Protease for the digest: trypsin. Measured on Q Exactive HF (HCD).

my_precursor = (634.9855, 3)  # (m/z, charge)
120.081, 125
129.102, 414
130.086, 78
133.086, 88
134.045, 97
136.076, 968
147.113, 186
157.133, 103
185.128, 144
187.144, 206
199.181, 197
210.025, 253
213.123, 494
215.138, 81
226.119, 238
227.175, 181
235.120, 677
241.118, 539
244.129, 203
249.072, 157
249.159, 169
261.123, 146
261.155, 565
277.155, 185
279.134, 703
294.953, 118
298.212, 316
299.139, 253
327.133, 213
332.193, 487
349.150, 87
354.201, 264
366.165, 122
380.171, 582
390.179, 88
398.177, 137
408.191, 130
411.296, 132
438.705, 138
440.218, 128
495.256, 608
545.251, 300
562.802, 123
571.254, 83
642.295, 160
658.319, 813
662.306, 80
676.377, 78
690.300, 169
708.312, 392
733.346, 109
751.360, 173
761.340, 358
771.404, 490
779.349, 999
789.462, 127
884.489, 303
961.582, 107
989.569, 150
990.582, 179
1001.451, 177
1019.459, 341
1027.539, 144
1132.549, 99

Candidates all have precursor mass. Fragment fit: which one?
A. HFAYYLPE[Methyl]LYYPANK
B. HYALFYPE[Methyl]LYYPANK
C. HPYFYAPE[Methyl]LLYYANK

Pick C, HPYFYAPE[Methyl]LLYYANK. The number of matched b and y ions is 3 for A, 3 for B and 18 for C.

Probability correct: 90%
Ions assigned:
Imm-F	120.08
y1-18	129.10
y1-17	130.09
Imm-Y	136.08
y1	147.11
internal LL-28	199.18
internal PE[Methyl]-28	213.12
internal LL	227.18
b2	235.12
internal PE[Methyl]	241.12
y2-17	244.13
internal LY-28	249.16
internal PY	261.12
y2	261.16
internal LY	277.16
internal YY-28	299.14
internal YY	327.13
y3	332.19
internal YAN	349.15
internal PE[Methyl]L	354.20
b3-18	380.17
b6(2+)	390.18
b3	398.18
internal PYF	408.19
b7(2+)	438.71
internal LYY	440.22
y4	495.26
b4	545.25
y9(2+)	562.80
internal PYFY	571.25
internal PYFYA	642.30
y5	658.32
b5-18	690.30
b5	708.31
a6	751.36
b6-18	761.34
y6	771.40
b6	779.35
y7	884.49
b8-18	1001.45
b8	1019.46
y8	1027.54
b9	1132.55